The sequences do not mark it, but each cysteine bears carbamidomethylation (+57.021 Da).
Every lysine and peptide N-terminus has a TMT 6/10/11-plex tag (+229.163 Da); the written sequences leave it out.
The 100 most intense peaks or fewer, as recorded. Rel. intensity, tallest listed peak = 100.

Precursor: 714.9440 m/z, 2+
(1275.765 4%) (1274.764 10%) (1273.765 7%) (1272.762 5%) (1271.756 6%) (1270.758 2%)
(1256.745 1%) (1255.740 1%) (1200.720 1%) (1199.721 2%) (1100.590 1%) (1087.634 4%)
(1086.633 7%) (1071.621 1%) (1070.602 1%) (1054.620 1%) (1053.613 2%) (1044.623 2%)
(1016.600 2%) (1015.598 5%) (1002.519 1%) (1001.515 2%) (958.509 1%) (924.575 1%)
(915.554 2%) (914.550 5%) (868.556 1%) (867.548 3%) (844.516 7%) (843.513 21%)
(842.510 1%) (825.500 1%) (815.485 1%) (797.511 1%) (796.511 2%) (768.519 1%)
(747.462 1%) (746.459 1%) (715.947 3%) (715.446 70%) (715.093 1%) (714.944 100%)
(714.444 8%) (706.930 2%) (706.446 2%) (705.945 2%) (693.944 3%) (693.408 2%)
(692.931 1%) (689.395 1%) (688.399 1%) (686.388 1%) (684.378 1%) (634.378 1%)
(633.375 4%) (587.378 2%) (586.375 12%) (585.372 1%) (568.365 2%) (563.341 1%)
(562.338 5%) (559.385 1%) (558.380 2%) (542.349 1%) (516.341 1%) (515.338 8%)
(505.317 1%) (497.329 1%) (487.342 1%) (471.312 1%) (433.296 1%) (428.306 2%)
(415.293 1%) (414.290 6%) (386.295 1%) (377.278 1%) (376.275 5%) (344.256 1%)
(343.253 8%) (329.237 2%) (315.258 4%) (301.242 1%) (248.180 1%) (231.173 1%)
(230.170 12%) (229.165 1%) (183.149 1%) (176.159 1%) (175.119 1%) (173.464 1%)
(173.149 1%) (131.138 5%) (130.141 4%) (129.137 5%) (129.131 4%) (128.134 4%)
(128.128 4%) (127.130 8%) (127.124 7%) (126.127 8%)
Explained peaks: 126.13 [tag reporter]; 127.12 [tag reporter]; 127.13 [tag reporter]; 128.13 [tag reporter]; 128.13 [tag reporter]; 129.13 [tag reporter]; 129.14 [tag reporter]; 130.14 [tag reporter]; 131.14 [tag reporter]; 230.17 [cleaved tag]; 231.17 [cleaved tag M+1]; 315.26 [a1]; 343.25 [b1]; 344.26 [b1 M+1]; 376.28 [y1]; 377.28 [y1 M+1]; 386.30 [a2]; 414.29 [b2]; 415.29 [b2 M+1]; 487.34 [a3]; 497.33 [b3-H2O]; 505.32 [y2]; 515.34 [b3]; 516.34 [b3 M+1]; 558.38 [a4]; 559.39 [a4 M+1]; 562.34 [y3]; 563.34 [y3 M+1]; 568.37 [b4-H2O]; 586.38 [b4]; 587.38 [b4 M+1]; 633.38 [y4]; 634.38 [y4 M+1]; 705.95 [prec-H2O^2]; 706.45 [prec-H2O^2 M+1]; 714.94 [prec^2]; 715.45 [prec^2 M+1]; 715.95 [prec^2 M+2]; 746.46 [y5]; 747.46 [y5 M+1]; 768.52 [a6]; 796.51 [b6]; 797.51 [b6 M+1]; 825.50 [y6-H2O]; 843.51 [y6]; 844.52 [y6 M+1]; 867.55 [b7]; 868.56 [b7 M+1]; 914.55 [y7]; 915.55 [y7 M+1]; 924.58 [b8]; 1015.60 [y8]; 1016.60 [y8 M+1]; 1053.61 [b9]; 1054.62 [b9 M+1]; 1086.63 [y9]; 1087.63 [y9 M+1]
Call: LATAPLAGEK
Assignment confidence: confident
Precursor mass error: -1.3 ppm
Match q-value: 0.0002
Stretches of unproven order: none

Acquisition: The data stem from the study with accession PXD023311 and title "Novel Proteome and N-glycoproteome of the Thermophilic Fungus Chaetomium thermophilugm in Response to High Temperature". Organism: Thermochaetoides thermophila. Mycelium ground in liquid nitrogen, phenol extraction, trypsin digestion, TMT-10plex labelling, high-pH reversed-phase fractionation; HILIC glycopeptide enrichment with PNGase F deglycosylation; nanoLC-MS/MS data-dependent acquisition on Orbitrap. The sample: strain: CGMCC 3.17990; material: mycelium; medium: CCM medium; time: 3 days growth; temperature: 30, 50 and 55 °C mixed in one TMT set; fraction: 9. The digest was prepared with trypsin. Fragmentation by HCD; spectra measured on Q Exactive Plus.